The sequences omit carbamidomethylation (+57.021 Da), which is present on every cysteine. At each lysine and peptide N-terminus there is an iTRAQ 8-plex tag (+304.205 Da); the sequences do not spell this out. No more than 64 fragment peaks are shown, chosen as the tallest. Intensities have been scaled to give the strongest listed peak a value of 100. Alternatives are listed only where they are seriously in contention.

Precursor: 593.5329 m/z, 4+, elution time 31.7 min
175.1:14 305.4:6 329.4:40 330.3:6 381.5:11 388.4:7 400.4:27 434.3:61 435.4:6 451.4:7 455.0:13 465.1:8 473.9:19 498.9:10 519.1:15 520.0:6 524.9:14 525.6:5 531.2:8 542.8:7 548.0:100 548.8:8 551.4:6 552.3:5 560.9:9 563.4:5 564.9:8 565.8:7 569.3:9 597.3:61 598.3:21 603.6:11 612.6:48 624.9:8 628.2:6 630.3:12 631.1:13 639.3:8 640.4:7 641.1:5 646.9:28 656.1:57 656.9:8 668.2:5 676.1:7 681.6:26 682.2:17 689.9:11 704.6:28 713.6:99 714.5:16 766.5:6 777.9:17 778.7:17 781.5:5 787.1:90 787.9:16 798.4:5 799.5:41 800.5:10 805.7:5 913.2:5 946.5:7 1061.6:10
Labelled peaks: 175.1 y(1)+ +R; 329.4 y(3)+ +PG; 381.5 y(4)++ +K; 455.0 y(5)++ +M[Oxidation]; 548.0 y(7)++ +GE; 612.6 y(8)++ +E; 656.1 y(9)++ +S; 713.6 y(10)++ +D; 434.3 b(1)+ +E; 597.3 b(2)+ +Y; 946.5 b(4)+ +W[Dioxidation]M; 473.9 b(4)++; 1061.6 b(5)+ +D; 639.3 b(7)++ +SE; 704.6 y(10)-H2O++; 630.3 b(7)-H2O++; 569.3 a(2)+; 646.9 y(13)+++ or y(9)-H2O++; 435.4 b(1)+ M+1; 598.3 b(2)+ M+1
Candidate sequences:
- EYW[Dioxidation]MDSEGEM[Oxidation]KPGR (0.75)
- EYWM[Dioxidation]DSEGEM[Oxidation]KPGR (0.10)

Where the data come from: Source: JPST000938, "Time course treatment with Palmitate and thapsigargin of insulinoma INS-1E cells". The sample is from Rattus rattus. Proteins were subjected to digestion with trypsin. Instrument: LTQ Orbitrap Velos (fragmentation by CID). Fragments were measured at unit resolution, so match them within 0.5 m/z.